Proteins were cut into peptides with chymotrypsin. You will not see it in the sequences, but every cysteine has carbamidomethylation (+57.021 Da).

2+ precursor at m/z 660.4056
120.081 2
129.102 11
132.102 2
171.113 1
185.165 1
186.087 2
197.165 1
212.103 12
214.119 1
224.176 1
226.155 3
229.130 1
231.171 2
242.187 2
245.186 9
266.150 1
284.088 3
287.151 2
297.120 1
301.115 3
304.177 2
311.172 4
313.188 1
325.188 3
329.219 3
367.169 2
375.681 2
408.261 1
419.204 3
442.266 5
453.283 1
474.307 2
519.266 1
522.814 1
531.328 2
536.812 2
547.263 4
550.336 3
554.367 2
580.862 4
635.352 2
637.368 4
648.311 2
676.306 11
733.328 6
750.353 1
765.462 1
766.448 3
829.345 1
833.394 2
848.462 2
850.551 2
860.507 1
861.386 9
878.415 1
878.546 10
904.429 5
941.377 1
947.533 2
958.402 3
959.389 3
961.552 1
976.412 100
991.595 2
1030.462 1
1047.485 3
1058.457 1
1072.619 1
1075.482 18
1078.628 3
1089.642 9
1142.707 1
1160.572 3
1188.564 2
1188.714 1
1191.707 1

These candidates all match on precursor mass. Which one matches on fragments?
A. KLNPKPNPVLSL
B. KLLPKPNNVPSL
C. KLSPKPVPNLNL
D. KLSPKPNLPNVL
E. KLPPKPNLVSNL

Candidate D. A count of matched b and y ions gives 6 for A, 6 for B, 9 for C, 14 for D and 5 for E.

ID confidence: 0.99
Fragment ions:
132.102 y1
224.176 b2-H2O
231.171 y2
242.187 b2
329.219 b3
408.261 b4-H2O
442.266 y4
536.812 b10-NH3^2+
554.367 b5
765.462 b7
766.448 y7
850.551 a8
878.546 b8
991.595 y9
1072.619 b10-NH3
1078.628 y10
1089.642 b10
1188.714 b11
1191.707 y11